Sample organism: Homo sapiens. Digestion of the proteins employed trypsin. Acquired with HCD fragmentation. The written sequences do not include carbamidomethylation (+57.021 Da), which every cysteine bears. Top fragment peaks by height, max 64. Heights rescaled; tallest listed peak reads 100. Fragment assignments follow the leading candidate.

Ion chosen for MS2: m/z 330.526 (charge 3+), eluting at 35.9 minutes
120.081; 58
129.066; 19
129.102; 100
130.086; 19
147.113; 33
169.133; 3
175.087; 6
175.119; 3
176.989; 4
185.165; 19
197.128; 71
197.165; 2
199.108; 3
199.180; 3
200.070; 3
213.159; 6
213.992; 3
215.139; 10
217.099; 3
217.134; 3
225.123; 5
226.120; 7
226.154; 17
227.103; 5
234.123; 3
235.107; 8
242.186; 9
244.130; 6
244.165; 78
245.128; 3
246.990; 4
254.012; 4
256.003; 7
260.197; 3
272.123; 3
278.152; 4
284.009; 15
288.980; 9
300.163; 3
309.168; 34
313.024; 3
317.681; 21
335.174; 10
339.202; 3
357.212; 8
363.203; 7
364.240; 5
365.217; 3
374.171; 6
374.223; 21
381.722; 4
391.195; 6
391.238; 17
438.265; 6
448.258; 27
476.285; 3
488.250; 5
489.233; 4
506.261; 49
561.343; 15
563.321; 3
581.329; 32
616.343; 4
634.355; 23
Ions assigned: [(147.113, "y1 +K"), (244.165, "y2 +P"), (391.238, "y3 +F"), (506.261, "y4 +N(+0.98)"), (634.355, "y5 +K"), (317.681, "y5(2+)"), (374.223, "y6(2+) +L"), (129.102, "y1-H2O"), (130.086, "y1-NH3"), (226.154, "y2-H2O"), (488.250, "y4-H2O"), (489.233, "y4-NH3"), (309.168, "y5-NH3(2+)"), (225.123, "b2-H2O"), (581.329, "b5-H2O"), (215.139, "a2"), (217.134, "FP-CO internal"), (242.186, "LK internal"), (244.130, "KN(+0.98) internal"), (245.128, "FP internal"), (357.212, "LKN(+0.98) internal"), (391.195, "KN(+0.98)F internal"), (120.081, "F immonium")]
Assignment: EILKN(+0.98)FPK
Est. probability: 99%
Explained intensity: 63% | Taxon: Homo sapiens